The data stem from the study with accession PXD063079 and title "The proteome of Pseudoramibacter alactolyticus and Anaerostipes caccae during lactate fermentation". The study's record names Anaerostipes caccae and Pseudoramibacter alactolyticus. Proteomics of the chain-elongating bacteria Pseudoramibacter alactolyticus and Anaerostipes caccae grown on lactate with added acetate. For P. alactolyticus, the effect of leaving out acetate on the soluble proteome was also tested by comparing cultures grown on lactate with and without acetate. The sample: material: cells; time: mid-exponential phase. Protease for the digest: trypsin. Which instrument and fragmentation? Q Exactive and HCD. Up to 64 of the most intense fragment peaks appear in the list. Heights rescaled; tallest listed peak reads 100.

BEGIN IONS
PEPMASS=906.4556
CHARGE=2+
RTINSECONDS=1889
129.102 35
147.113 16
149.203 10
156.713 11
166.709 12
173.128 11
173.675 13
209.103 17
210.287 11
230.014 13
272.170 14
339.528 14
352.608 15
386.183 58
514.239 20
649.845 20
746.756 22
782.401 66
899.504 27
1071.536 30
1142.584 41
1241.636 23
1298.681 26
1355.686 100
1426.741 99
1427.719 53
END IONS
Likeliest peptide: TFHAGGVAGDDITQGLPR
Match confidence: 99%
Monoisotopic mass: 1810.8962 Da
Bond coverage: 9 of 17
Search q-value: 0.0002
Neutral mass: 1810.897 Da
Ions assigned:
- int. HA, 209.103
- y2, 272.170
- b3, 386.183
- b5, 514.239
- y13²⁺, 649.845
- y16²⁺, 782.401
- y8, 899.504
- y10, 1071.536
- y11, 1142.584
- y12, 1241.636
- y13, 1298.681
- y14, 1355.686
- y15, 1426.741